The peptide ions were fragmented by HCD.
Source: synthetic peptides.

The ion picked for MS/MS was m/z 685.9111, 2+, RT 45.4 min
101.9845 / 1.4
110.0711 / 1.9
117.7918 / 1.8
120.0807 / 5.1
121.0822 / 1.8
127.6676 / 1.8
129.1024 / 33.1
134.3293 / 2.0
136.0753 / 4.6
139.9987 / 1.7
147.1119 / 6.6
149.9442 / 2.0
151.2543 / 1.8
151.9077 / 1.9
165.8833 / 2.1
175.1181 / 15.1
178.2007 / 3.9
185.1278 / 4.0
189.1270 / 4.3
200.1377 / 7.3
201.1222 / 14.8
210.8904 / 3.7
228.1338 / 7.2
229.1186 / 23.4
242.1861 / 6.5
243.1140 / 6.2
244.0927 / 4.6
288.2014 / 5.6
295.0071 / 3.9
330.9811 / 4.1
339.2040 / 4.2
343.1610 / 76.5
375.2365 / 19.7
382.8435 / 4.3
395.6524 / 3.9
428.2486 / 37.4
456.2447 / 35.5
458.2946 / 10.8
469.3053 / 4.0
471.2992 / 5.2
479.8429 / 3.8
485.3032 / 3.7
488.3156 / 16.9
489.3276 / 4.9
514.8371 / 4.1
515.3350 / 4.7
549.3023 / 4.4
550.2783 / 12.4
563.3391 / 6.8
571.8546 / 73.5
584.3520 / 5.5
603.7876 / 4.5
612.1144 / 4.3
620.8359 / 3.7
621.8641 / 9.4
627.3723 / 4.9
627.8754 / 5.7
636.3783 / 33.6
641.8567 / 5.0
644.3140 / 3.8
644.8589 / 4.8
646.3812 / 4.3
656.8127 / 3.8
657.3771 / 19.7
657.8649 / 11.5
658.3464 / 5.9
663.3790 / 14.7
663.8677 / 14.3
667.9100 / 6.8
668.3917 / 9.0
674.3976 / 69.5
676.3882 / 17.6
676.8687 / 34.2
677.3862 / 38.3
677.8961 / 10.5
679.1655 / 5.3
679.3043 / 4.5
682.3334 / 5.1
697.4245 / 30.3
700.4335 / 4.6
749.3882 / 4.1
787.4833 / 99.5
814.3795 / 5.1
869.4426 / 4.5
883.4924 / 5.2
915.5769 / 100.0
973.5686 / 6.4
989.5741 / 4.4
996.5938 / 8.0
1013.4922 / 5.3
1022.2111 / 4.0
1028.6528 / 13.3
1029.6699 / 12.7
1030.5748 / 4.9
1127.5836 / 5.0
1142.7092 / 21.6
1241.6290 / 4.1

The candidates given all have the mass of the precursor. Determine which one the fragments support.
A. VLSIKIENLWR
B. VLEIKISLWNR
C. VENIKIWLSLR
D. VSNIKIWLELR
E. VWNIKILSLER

C (VENIKIWLSLR).

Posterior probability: 0.99
Interpreted peaks:
- y7, 915.5769
- y6, 787.4833
- b3, 343.1610
- y9^2, 571.8546
- y5, 674.3976
- prec-NH3^2, 677.3862
- a4, 428.2486
- b4, 456.2447
- y10^2, 636.3783
- b6, 697.4245
- b2, 229.1186
- y9, 1142.7092
- y5-NH3, 657.3771
- y3, 375.2365
- y4, 488.3156
- y1, 175.1181
- a2, 201.1222
- y8, 1028.6528
- y7^2, 458.2946
- b8, 996.5938
- int(NI-CO), 200.1377
- int(NI), 228.1338
- y9-NH3^2, 563.3391
- int(IK), 242.1861
- y10-NH3^2, 627.8754
- y2, 288.2014
- y4-NH3, 471.2992
- b7, 883.4924
- y10-H2O^2, 627.3723
- y8^2 M+1, 515.3350
- int(EN), 244.0927
- y8^2, 514.8371